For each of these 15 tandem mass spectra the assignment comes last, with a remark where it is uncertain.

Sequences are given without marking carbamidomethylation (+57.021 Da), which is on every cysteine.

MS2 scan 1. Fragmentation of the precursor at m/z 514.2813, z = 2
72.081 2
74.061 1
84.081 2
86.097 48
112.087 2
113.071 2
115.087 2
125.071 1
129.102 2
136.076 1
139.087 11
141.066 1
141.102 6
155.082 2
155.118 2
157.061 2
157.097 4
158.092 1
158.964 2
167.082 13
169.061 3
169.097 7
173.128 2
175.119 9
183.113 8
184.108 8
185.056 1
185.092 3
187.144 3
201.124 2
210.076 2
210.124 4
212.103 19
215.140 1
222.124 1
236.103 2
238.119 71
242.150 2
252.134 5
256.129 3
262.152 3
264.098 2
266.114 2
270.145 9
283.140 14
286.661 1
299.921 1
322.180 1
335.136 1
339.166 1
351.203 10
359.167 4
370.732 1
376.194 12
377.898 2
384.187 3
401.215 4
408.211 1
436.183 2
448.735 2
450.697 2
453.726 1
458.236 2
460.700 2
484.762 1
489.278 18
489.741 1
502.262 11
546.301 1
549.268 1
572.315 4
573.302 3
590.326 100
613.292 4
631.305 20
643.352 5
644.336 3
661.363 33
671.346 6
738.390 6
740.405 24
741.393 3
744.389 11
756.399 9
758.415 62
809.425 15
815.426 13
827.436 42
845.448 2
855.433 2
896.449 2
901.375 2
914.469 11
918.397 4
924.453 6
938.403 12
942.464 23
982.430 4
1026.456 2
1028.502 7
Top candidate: none found
Measured neutral mass: 1026.548 Da

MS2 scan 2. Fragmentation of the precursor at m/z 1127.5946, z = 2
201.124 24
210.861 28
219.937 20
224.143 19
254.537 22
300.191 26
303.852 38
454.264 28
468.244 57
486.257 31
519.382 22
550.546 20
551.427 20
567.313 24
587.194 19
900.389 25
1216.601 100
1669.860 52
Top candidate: TVVADVPSAVVPSASEDDVVIGK
Assignment confidence: 60%
Close rivals: other, 40%
Measured neutral mass: 2253.175 Da
Fragment matches: {"y12": 1216.60, "y17": 1669.86, "b2": 201.12, "b3": 300.19, "b5": 486.26, "b5-H2O": 468.24, "b6-H2O": 567.31, "internal PSAVV": 454.26}

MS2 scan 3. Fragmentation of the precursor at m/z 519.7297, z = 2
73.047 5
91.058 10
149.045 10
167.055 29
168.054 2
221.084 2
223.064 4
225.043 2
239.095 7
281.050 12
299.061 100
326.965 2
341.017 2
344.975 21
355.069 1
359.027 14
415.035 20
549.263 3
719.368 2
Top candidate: DGM(+15.99)GIASSER
Assignment confidence: 60%
Close rivals: other, 40%
Measured neutral mass: 1037.445 Da
Fragment matches: {"y5": 549.26, "y7": 719.37}

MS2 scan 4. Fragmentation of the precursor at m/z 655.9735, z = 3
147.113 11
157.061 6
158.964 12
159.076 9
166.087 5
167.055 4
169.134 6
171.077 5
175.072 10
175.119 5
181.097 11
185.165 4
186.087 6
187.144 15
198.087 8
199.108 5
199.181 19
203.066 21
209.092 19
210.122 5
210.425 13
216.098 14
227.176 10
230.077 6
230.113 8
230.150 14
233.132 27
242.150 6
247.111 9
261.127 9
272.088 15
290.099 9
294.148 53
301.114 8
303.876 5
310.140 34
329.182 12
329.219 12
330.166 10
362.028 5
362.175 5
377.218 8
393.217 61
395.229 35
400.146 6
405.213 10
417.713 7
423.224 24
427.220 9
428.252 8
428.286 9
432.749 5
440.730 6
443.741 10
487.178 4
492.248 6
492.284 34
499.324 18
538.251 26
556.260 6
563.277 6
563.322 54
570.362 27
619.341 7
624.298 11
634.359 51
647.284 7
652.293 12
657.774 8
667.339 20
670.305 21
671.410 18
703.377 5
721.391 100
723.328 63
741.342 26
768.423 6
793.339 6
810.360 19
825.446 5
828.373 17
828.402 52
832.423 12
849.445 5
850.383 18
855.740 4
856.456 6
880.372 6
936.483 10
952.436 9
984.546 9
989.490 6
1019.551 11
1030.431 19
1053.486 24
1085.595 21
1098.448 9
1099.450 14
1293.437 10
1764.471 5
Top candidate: EPTLDNASSDSQSAAVVM(+15.99)K
Assignment confidence: 99%
Modifications: oxidation on M18
Formula: C79H132N22O34S
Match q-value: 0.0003
Measured neutral mass: 1964.899 Da
Fragment matches: {"y1": 147.11, "y2": 294.15, "y3": 393.22, "y4": 492.28, "y5": 563.32, "y6": 634.36, "y7": 721.39, "y8": 849.45, "y9": 936.48, "b5": 556.26, "b6": 670.31, "b7": 741.34, "b8": 828.37, "b10": 1030.43, "y2-CH4SO": 230.15, "y3-CH4SO": 329.22, "y4-CH4SO": 428.29, "y5-CH4SO": 499.32, "y6-CH4SO": 570.36, "y7-H2O": 703.38, "y8-NH3": 832.42, "b2-H2O": 209.09, "b3-H2O": 310.14, "b4-H2O": 423.22, "b5-H2O": 538.25, "b6-H2O": 652.29, "b7-H2O": 723.33, "b8-H2O": 810.36, "b11-H2O": 1099.45, "a2": 199.11, "internal SS-H2O": 157.06, "internal AS": 159.08, "internal SS": 175.07, "internal NA": 186.09, "internal SQ-H2O": 198.09, "internal SD": 203.07, "internal SQ": 216.10, "internal DN": 230.08, "internal SAA": 230.11, "internal AAV": 242.15, "internal VM(+15.99)": 247.11, "internal SSD-H2O": 272.09, "internal SSD": 290.10, "internal DNA": 301.11, "internal SAAV": 329.18, "internal TLD": 330.17, "internal PTLD": 427.22}

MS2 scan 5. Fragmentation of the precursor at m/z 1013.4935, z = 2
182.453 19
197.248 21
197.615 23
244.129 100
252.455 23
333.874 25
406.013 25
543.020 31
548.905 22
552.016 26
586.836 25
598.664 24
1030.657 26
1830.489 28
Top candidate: ANTTM(+15.99)EIPVLLEENPNPQ
Assignment confidence: 60%
Close rivals: other, 40%
Measured neutral mass: 2024.972 Da
Fragment matches: {"y2": 244.13}

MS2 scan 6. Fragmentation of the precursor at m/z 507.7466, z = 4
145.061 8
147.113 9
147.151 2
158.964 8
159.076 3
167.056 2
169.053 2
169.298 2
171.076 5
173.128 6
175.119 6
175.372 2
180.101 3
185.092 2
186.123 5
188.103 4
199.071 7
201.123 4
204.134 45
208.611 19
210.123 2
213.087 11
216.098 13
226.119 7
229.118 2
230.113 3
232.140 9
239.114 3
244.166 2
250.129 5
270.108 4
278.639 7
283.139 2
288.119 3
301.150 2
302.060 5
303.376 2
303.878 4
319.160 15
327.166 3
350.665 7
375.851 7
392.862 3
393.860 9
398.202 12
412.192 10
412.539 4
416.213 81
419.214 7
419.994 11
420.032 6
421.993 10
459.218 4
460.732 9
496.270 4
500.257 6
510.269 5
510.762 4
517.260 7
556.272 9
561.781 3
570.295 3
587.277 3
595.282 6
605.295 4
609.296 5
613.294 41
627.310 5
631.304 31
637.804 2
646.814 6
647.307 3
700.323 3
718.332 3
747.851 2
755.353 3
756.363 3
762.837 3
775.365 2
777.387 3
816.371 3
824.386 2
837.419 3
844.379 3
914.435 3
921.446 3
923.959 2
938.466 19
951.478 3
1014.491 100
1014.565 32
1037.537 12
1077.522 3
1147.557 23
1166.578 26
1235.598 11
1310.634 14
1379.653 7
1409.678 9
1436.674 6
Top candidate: TANVSASGSQPSSPPGNAVDGK
Assignment confidence: 55%
Close rivals: other, 45%
Measured neutral mass: 2026.957 Da
Fragment matches: {"y1": 147.11, "y2": 204.13, "y3": 319.16, "y13^2": 627.31, "b7": 631.30, "b9": 775.37, "y2-H2O": 186.12, "y3-H2O": 301.15, "y13-H2O": 1235.60, "y15-H2O": 1379.65, "b3-NH3": 270.11, "b7-H2O": 613.29, "parent^2": 1014.49, "internal ASG": 216.10}

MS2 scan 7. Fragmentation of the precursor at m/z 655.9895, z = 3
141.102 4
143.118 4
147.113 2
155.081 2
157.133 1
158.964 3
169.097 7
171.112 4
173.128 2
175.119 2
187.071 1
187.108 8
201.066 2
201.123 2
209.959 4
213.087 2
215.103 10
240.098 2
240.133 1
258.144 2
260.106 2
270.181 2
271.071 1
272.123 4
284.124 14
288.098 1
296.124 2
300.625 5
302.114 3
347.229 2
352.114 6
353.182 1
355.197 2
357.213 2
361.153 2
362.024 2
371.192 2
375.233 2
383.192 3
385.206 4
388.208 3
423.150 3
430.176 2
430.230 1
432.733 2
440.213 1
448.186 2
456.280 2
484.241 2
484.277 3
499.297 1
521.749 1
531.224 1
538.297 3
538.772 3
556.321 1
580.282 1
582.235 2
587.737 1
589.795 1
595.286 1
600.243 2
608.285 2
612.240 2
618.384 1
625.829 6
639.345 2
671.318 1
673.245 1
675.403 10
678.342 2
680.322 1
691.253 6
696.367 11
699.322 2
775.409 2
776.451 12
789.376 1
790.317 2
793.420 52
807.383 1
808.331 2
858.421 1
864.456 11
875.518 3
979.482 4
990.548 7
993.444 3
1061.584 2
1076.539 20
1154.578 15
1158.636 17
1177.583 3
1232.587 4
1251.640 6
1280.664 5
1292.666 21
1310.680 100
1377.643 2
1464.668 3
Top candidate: VCTSCTVPADVTGSAITVK
Assignment confidence: 90%
Modifications: only the fixed ones
Formula: C81H140N22O30S2
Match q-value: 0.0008
Measured neutral mass: 1964.947 Da
Fragment matches: {"y1": 147.11, "y3": 347.23, "y6": 618.38, "y7": 675.40, "y8": 776.45, "y9": 875.52, "y10": 990.55, "y11": 1061.58, "y12": 1158.64, "b2": 260.11, "b3": 361.15, "b4": 448.19, "b7": 808.33, "b4-H2O": 430.18, "b6-H2O": 691.25, "b7-H2O": 790.32}

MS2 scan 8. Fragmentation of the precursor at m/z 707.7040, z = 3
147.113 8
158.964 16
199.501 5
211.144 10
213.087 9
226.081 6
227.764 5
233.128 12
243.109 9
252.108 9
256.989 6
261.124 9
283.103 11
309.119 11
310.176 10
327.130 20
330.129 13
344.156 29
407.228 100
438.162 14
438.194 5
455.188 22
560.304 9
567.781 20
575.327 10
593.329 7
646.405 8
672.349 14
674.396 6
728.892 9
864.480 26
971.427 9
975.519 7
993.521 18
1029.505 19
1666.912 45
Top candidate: (-17.03)-QTNQPLLHNVEGTLSVPYK
Assignment confidence: 99%
Modifications: cyclisation to pyroglutamate on the N-terminus
Formula: C95H149N25O30
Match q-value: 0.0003
Measured neutral mass: 2120.090 Da
Fragment matches: {"y1": 147.11, "y2": 310.18, "y3": 407.23, "y5": 593.33, "y8": 864.48, "y9": 993.52, "y12^2": 672.35, "y13^2": 728.89, "y15": 1666.91, "b2": 213.09, "b3": 327.13, "b4": 455.19, "b9": 1029.51, "y9-H2O": 975.52, "b3-H2O": 309.12, "b4-NH3": 438.16, "internal PL": 211.14, "internal PY-CO": 233.13, "internal NQ": 243.11, "internal HN": 252.11, "internal PY": 261.12, "internal TNQ": 344.16, "internal PLLHN": 575.33, "internal PLLHNV": 674.40}

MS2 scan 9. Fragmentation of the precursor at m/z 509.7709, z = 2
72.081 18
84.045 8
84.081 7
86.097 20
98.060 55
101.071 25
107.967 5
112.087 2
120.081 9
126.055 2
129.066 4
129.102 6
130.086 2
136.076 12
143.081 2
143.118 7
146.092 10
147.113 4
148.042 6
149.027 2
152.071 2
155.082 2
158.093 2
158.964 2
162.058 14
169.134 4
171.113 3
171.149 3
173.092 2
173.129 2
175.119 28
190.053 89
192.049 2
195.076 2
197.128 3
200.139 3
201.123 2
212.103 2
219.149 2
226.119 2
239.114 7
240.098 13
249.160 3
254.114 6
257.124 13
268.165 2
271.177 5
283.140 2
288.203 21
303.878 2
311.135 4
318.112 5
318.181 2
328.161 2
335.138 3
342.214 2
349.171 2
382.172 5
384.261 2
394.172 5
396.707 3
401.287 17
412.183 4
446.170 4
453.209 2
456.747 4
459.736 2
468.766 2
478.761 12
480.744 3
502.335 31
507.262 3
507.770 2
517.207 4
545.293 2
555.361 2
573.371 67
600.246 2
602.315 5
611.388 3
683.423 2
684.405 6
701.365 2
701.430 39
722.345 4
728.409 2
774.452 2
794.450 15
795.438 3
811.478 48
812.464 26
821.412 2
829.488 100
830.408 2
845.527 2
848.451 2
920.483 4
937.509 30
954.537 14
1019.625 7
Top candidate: (+42.01)-M(+15.99)QQATILR
Assignment confidence: 99%
Modifications: acetylation on the N-terminus and oxidation on M1
Formula: C42H75N13O14S
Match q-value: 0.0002
Measured neutral mass: 1017.527 Da
Fragment matches: {"y1": 175.12, "y2": 288.20, "y3": 401.29, "y4": 502.34, "y5": 573.37, "y6": 701.43, "y7": 829.49, "b1": 190.05, "b2": 318.11, "b3": 446.17, "b4": 517.21, "y1-NH3": 158.09, "y2-NH3": 271.18, "y3-NH3": 384.26, "y5-H2O": 555.36, "y6-H2O": 683.42, "y6-NH3": 684.41, "y6-H2O^2": 342.21, "y7-H2O": 811.48, "y7-NH3": 812.46, "b2-CH4SO": 254.11, "b3-CH4SO": 382.17, "b4-CH4SO": 453.21, "b5-H2O": 600.25, "a1": 162.06, "internal AT-H2O": 155.08, "internal AT": 173.09, "internal QQ": 257.12, "internal QQA": 328.16, "Q-NH3 immonium": 84.05, "L/I immonium": 86.10, "Q immonium": 101.07, "R-NH3 immonium": 112.09}

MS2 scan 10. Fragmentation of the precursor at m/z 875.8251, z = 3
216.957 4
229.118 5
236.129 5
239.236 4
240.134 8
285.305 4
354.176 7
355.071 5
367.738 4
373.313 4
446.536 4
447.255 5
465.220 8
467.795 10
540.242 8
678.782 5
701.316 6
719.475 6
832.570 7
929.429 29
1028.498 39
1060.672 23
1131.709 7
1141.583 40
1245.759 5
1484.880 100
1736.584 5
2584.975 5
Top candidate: TKENGGNVEVIPAANADILALFLKK
Assignment confidence: 90%
Modifications: none
Formula: C118H197N31O36
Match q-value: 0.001
Measured neutral mass: 2624.453 Da
Fragment matches: {"y6": 719.48, "y7": 832.57, "y9": 1060.67, "y10": 1131.71, "y11": 1245.76, "y14": 1484.88, "b7": 701.32, "b9": 929.43, "b9^2": 465.22, "b10": 1028.50, "b11": 1141.58, "internal VE": 229.12, "internal PAA": 240.13, "internal PAAN": 354.18, "internal PAANAD": 540.24}

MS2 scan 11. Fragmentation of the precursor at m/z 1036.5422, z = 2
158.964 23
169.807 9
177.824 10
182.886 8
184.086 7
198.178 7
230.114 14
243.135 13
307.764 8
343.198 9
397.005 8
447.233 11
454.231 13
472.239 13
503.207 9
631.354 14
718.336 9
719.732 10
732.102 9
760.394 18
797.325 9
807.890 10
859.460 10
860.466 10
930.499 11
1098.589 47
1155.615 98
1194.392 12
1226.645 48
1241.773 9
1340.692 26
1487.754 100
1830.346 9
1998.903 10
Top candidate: LETQIFNAGPAAVEALSANR
Assignment confidence: 99%
Modifications: none
Formula: C90H146N26O30
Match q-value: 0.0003
Measured neutral mass: 2071.070 Da
Fragment matches: {"y4": 447.23, "y6": 631.35, "y7": 760.39, "y8": 859.46, "y9": 930.50, "y11": 1098.59, "y12": 1155.62, "y13": 1226.65, "y14": 1340.69, "y15": 1487.75, "b2": 243.14, "b4": 472.24, "b4-H2O": 454.23, "internal TQ": 230.11, "internal TQI": 343.20, "y8 iso1": 860.47}

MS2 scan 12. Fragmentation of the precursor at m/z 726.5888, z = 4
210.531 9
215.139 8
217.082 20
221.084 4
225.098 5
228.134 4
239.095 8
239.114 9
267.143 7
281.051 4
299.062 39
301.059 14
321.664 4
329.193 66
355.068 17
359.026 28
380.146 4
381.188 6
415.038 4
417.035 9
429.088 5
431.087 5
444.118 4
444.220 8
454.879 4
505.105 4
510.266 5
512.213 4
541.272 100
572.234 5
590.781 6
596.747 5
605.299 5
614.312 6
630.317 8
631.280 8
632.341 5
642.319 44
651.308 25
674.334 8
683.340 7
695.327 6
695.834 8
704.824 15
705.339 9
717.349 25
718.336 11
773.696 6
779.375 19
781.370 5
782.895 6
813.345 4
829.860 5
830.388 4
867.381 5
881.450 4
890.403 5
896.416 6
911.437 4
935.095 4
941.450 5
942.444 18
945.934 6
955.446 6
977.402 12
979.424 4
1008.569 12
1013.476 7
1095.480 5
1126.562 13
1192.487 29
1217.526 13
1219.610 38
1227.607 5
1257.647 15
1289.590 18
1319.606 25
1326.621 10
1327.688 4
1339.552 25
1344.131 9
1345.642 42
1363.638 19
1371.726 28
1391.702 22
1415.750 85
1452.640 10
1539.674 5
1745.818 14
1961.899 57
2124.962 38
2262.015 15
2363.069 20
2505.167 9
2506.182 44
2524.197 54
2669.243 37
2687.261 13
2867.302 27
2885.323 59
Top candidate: TDYPNRDDTNFLSHTLAYHTPDGPR
Assignment confidence: 99%
Modifications: none
Formula: C126H183N37O43
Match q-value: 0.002
Measured neutral mass: 2902.326 Da
Fragment matches: {"y3": 329.19, "y4": 444.22, "y5": 541.27, "y6": 642.32, "y6^2": 321.66, "y7": 779.38, "y8": 942.44, "y9": 1013.48, "y10": 1126.56, "y11": 1227.61, "y11^2": 614.31, "y14^2": 782.90, "y22": 2524.20, "y23": 2687.26, "y23^2": 1344.13, "y23^3": 896.42, "b2": 217.08, "b3": 380.15, "b8": 977.40, "b10": 1192.49, "b10^2": 596.75, "b11": 1339.55, "b12": 1452.64, "b13": 1539.67, "b16^2": 945.93, "b17": 1961.90, "b18": 2124.96, "b19": 2262.02, "b20": 2363.07, "y7-H2O^2": 381.19, "y11-H2O^2": 605.30, "y13-H2O^2": 717.35, "y22-H2O": 2506.18, "y23-H2O": 2669.24, "b14-H2O^2": 829.86, "internal TL": 215.14, "internal SH": 225.10, "internal HT": 239.11}

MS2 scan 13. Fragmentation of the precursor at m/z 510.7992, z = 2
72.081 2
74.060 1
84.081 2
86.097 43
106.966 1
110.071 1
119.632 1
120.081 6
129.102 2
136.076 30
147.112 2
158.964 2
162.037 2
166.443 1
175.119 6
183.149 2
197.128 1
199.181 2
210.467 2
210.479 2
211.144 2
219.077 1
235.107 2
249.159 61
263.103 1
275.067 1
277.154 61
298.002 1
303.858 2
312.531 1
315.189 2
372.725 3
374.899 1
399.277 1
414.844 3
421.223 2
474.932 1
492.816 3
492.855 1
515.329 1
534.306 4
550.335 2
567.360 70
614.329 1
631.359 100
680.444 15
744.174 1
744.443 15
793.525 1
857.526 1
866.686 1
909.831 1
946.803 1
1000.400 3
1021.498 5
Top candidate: unassigned
Measured neutral mass: 1019.584 Da

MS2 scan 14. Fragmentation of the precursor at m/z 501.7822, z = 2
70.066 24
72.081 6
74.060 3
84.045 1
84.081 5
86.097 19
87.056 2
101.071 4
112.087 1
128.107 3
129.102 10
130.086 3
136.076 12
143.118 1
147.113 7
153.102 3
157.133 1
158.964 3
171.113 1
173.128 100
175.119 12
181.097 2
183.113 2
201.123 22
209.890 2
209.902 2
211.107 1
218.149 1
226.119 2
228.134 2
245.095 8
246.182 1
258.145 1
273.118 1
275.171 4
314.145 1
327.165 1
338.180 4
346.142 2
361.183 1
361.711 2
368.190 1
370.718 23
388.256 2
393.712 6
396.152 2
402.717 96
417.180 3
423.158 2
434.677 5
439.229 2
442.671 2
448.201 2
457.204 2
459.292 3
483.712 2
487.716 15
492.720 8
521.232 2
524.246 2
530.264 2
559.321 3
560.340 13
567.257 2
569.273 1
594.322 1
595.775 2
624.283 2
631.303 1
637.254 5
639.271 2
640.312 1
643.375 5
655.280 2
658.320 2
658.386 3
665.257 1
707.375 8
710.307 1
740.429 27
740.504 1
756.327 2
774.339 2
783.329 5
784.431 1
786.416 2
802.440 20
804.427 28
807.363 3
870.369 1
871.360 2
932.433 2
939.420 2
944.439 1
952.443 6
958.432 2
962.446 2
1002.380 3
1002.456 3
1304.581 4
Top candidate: none found
Measured neutral mass: 1001.550 Da

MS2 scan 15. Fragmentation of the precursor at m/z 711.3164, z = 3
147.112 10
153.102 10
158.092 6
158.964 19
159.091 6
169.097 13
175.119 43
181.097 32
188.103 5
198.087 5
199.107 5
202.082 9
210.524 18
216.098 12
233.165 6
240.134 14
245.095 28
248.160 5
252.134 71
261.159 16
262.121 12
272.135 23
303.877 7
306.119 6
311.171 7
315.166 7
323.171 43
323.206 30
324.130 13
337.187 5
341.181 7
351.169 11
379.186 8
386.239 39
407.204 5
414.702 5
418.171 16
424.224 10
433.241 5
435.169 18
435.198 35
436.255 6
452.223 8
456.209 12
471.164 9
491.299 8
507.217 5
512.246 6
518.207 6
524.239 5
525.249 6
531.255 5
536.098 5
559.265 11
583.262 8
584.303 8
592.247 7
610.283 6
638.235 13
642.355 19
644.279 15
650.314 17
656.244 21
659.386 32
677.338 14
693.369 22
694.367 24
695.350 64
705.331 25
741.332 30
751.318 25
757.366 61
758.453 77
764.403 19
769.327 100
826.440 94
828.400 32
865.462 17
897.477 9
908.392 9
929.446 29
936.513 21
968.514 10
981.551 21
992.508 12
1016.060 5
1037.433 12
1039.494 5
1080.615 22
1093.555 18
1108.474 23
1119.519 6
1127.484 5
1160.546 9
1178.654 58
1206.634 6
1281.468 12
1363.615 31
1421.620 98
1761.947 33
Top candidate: no peptide assigned
Measured neutral mass: 2130.927 Da

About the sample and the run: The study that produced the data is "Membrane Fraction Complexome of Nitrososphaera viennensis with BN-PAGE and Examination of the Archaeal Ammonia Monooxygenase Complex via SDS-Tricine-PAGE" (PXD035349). Taxonomy: Nitrososphaera viennensis EN76. Membrane fractions were isolated by ultracentrifugation, solubilised with DDM and separated by 3-12% BN-PAGE or 15% SDS-Tricine-PAGE. Gel bands were reduced, alkylated and digested with trypsin, chymotrypsin or GluC, then desalted on C18 StageTips. Analysis by nanoLC-MS/MS on a Q Exactive HF-X with HCD. The protein sample was treated with trypsin for digestion. Where isotope peaks gave a fragment's charge, it was converted to its singly charged m/z.